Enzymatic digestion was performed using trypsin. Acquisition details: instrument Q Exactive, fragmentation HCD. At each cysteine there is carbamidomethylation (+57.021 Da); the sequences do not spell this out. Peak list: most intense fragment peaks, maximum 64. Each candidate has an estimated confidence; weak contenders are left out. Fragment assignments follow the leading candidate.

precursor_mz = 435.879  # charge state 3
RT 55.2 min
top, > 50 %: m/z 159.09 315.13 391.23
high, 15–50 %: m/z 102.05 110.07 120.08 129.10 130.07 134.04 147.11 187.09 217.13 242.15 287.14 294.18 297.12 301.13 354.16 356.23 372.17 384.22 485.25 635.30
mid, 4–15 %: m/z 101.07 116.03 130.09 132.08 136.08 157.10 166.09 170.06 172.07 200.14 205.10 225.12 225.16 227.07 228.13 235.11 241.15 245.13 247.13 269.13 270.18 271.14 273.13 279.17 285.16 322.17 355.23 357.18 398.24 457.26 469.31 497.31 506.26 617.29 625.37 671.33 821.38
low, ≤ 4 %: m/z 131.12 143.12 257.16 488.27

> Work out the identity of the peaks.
[(102.05, "immonium E"), (110.07, "immonium H"), (120.08, "immonium F"), (129.10, "y1-H2O"), (130.09, "y1-NH3"), (136.08, "immonium Y"), (147.11, "y1"), (159.09, "immonium W"), (217.13, "PF-CO internal"), (235.11, "YA internal"), (245.13, "PF internal"), (273.13, "a2"), (294.18, "y2"), (301.13, "b2"), (354.16, "b3-H2O"), (372.17, "b3"), (391.23, "y3"), (457.26, "a4"), (485.25, "b4"), (506.26, "y4"), (617.29, "y5-H2O"), (635.30, "y5"), (671.33, "b5"), (821.38, "y6")]

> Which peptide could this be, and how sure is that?
HYALWEDPFK
Assignment confidence: 99%
Also possible: none

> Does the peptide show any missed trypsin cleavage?
There are none.

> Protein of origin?
Puromycin-sensitive aminopeptidase (MPA1, Q8H0S9, Arabidopsis thaliana), residues 176 to 185; number of other genes with the same peptide: 5.

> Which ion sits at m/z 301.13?
The annotation at m/z 301.13 is b2, which stands for the first 2 residues (HY), charge 1+.

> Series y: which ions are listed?
y1, y2, y3, y4, y5 and y6.